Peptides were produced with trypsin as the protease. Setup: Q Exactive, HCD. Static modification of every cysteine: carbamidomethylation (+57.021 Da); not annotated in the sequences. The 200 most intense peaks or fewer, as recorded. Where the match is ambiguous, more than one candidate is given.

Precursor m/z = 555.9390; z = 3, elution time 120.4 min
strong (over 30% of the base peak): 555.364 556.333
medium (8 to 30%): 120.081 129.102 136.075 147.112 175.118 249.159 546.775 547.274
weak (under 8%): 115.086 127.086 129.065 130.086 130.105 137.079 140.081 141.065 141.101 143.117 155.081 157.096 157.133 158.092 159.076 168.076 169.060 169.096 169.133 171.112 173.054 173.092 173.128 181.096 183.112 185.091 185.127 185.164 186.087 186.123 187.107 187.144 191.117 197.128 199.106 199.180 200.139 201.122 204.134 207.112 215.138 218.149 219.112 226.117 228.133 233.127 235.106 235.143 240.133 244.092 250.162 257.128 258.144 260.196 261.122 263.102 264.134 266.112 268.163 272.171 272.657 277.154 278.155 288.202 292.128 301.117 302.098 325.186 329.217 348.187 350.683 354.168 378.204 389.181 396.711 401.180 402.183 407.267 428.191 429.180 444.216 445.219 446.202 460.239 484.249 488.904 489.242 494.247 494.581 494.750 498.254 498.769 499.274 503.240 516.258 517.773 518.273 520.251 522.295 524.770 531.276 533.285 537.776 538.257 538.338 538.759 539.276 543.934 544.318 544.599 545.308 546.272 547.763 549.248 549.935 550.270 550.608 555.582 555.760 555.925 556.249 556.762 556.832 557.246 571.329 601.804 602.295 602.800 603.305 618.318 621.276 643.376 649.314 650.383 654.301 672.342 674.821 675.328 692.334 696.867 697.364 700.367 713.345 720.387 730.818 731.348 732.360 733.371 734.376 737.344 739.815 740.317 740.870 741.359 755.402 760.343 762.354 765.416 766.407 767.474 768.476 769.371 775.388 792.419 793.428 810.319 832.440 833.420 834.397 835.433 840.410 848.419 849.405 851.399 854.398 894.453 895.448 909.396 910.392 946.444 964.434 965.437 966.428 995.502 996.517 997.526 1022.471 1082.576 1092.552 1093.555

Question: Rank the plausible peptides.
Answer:
  QGPYQPTEDKDFLK (confidence 0.99)

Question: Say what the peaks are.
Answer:
  147.112 y1
  260.196 y2
  407.267 y3
  204.134 y3²⁺
  522.295 y4
  650.383 y5
  765.416 y6
  894.453 y7
  995.502 y8
  498.254 y8²⁺
  1092.552 y9
  546.775 y9²⁺
  692.334 y11²⁺
  740.870 y12²⁺
  494.247 y12³⁺
  769.371 y13²⁺
  186.087 b2
  446.202 b4
  129.102 y1-H2O
  130.086 y1-NH3
  489.242 y8-H2O²⁺
  537.776 y9-H2O²⁺
  601.804 y10-H2O²⁺
  602.295 y10-NH3²⁺
  168.076 b2-H2O
  169.060 b2-NH3
  266.112 b3-NH3
  428.191 b4-H2O
  429.180 b4-NH3
  621.276 b11-H2O²⁺
  158.092 a2
  549.935 precursor-H2O³⁺
  389.181 int PYQ
  120.081 imm F
  136.075 imm Y
  130.105 y1-H2O+i
  137.079 imm Y+i
  494.581 y12³⁺+i
  547.274 y9²⁺+i
  550.270 precursor-H2O³⁺+i
  550.608 precursor-H2O³⁺+2i
  602.800 y10-NH3²⁺+i
  603.305 y10-NH3²⁺+2i
  895.448 y7+i
  1093.555 y9+i